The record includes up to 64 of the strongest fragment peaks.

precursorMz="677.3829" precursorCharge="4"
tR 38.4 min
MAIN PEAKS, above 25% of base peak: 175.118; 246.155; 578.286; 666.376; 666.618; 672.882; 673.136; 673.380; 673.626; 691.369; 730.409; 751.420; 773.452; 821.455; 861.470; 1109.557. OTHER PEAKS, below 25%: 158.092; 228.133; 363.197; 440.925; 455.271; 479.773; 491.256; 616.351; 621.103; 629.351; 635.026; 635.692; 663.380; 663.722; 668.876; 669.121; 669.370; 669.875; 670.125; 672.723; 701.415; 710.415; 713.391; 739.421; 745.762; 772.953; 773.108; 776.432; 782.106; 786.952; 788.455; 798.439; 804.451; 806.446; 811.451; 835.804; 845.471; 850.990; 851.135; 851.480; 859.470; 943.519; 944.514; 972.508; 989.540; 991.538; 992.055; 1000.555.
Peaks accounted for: y1-NH3 = 158.092, y1 = 175.118, b2 = 228.133, y3 = 363.197, b13³⁺ = 440.925, b4 = 455.271, y4 = 491.256, y5 = 578.286, b19³⁺ = 635.026, b20³⁺ = 672.723, p-H2O⁴⁺ = 672.882, p-H2O⁴⁺ iso1 = 673.136, y6 = 691.369, b14-H2O²⁺ = 701.415, b14²⁺ = 710.415, b15-NH3²⁺ = 730.409, b22³⁺ = 739.421, y22³⁺ = 751.420, b23³⁺ = 782.106, b16-NH3²⁺ = 786.952, y7 = 804.451, y15-H2O²⁺ = 806.446, b17-NH3²⁺ = 850.990, y8 = 861.470, b19-NH3²⁺ = 943.519, y9-NH3 = 972.508, y9 = 989.540, y19-NH3²⁺ = 991.538
Proposed peptide: LNARPGVGGVRSRVGIQQGLLSQSTR [90%]
Molecular formula: C113H200N42O35; Precursor error: -5.0 ppm; Backbone bonds with an ion: 12 of 25; Source protein: Polymerase delta-interacting protein 3 (POLDIP3, Q9BY77); Location: 21-46; Protein's organism: Homo sapiens; Measured neutral mass: 2705.502 Da; Order not shown by the fragments: L1-N2, A3-R4, P5-R13, G15-Q17, S24-T25

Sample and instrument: The material is from Homo sapiens. Enzyme: trypsin. Dissociation method: HCD.